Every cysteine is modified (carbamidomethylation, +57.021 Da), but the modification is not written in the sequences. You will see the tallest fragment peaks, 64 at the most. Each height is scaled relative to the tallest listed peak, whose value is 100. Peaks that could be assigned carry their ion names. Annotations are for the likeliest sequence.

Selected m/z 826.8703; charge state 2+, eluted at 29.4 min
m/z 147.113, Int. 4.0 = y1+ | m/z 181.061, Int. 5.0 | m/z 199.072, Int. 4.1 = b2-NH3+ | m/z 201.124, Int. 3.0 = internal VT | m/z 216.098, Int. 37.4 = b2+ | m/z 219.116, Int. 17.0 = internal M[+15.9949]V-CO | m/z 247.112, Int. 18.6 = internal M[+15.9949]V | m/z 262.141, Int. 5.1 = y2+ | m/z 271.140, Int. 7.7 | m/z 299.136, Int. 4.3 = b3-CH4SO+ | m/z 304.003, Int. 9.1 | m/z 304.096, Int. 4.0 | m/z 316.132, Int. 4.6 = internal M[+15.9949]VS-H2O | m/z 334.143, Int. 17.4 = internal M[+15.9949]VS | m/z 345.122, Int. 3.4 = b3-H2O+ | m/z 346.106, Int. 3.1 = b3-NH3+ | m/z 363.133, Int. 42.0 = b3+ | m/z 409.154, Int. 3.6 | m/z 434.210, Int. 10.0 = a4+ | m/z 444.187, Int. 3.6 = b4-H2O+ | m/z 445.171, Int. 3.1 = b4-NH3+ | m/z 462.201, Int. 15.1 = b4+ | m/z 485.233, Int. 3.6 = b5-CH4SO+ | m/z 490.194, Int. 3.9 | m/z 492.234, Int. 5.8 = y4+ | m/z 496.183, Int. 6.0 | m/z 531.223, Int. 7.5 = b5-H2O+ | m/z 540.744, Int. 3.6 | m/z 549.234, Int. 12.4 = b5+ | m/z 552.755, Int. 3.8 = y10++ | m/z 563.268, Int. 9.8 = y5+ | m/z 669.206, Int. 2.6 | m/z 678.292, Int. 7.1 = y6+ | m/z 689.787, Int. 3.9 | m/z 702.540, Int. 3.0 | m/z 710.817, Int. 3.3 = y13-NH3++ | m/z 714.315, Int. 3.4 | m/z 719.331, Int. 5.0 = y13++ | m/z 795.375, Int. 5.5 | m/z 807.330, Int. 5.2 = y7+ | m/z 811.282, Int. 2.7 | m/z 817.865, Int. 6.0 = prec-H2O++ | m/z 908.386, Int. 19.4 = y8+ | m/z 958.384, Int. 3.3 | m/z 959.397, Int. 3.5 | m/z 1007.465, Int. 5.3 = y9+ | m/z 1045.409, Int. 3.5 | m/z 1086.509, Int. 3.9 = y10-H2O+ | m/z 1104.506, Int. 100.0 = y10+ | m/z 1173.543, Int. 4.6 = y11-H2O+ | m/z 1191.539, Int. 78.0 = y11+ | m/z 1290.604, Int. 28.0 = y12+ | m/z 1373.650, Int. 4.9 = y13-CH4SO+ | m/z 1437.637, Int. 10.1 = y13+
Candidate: SQM[+15.9949]VSPVTEDATEDK 99%
Modifications: oxidation on M3
Chemical formula: C66H109N17O30S
Theoretical neutral mass: 1651.7247 Da
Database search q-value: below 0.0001
Protein match: Transmembrane p24 trafficking protein family member 8 (TMED8, E1BNI6)
Taxon: Bos taurus
Measured neutral mass: 1651.726 Da
Residues whose order the peaks leave open: S1-Q2, T12-E13

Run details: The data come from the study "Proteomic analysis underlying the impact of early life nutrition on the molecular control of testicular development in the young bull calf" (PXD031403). The analysed material came from Bos taurus. Experimental condition: material: testes parenchyma. The digest was prepared with trypsin. Spectra from Q Exactive, fragmentation method HCD.